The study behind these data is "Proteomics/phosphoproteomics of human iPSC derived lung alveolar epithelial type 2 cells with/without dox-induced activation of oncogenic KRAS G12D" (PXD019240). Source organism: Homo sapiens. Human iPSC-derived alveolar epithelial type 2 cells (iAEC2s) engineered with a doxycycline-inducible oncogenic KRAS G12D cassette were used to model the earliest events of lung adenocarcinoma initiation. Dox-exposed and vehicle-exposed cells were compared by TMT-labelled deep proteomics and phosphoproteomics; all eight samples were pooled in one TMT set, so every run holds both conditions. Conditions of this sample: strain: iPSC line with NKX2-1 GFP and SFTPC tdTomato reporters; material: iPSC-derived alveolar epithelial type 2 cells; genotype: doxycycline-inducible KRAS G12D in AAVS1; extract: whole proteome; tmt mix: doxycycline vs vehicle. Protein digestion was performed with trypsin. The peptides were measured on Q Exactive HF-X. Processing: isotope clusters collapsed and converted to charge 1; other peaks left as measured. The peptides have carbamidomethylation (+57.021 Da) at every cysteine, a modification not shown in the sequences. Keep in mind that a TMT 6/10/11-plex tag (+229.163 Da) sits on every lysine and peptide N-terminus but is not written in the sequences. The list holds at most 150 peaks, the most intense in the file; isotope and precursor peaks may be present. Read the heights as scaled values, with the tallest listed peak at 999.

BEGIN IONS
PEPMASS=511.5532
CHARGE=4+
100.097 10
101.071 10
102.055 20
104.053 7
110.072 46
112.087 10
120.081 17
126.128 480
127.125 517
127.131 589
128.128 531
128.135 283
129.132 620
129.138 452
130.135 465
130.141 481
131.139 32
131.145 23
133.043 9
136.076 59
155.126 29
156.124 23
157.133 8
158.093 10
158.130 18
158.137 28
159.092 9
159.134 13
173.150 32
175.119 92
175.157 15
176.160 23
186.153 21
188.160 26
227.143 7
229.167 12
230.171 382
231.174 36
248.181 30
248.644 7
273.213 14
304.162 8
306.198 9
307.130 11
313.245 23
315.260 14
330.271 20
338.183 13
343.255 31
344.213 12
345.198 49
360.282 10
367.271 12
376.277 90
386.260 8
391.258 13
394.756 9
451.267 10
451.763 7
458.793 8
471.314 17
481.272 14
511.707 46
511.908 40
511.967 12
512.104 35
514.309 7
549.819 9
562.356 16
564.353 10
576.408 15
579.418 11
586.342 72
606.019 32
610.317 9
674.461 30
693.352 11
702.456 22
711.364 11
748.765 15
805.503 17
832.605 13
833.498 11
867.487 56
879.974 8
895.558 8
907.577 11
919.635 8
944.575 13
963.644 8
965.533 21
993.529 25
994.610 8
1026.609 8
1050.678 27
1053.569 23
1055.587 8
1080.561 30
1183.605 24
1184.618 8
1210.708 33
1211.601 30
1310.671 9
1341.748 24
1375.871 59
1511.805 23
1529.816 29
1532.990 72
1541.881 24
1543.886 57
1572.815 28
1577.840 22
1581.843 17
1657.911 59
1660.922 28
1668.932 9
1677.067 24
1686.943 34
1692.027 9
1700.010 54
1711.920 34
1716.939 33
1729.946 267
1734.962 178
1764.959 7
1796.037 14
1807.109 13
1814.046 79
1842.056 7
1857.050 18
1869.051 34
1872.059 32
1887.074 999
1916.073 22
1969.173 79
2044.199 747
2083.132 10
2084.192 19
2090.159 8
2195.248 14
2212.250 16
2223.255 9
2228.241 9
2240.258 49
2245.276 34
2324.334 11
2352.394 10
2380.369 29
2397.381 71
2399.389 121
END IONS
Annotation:
* 376.28 = y1 +K
* 367.27 = y2++ +K
* 832.61 = y3 +V
* 963.64 = y4 +M
* 1050.68 = y5 +S
* 1210.71 = y6 +C
* 1341.75 = y7 +M
* 345.20 = b1 +D
* 702.46 = b2 +K
* 833.50 = b3 +M
* 993.53 = b4 +C
* 1080.56 = b5 +S
* 1211.60 = b6 +M
* 1310.67 = b7 +V
* 674.46 = a2
* 805.50 = a3
* 965.53 = a4
* 1183.61 = a6
* 104.05 = imm. M
* 133.04 = imm. C(cam)
* 230.17 = whole tag
* 126.13 = reporter ion
* 127.13 = reporter ion
* 127.13 = reporter ion
* 128.13 = reporter ion
* 128.14 = reporter ion
* 129.13 = reporter ion
* 129.14 = reporter ion
* 130.14 = reporter ion
* 130.14 = reporter ion
* 131.14 = reporter ion
* 131.15 = reporter ion
* 231.17 = whole tag 13C
* 1184.62 = a6 13C
Leading candidate: DKMCSMVKK [90%]
Theoretical neutral mass: 2042.1862 Da
Precursor error: -1.2 ppm
Cleavages seen: 8 of 8
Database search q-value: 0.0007
Protein's organism: Homo sapiens
Order not shown by the fragments: none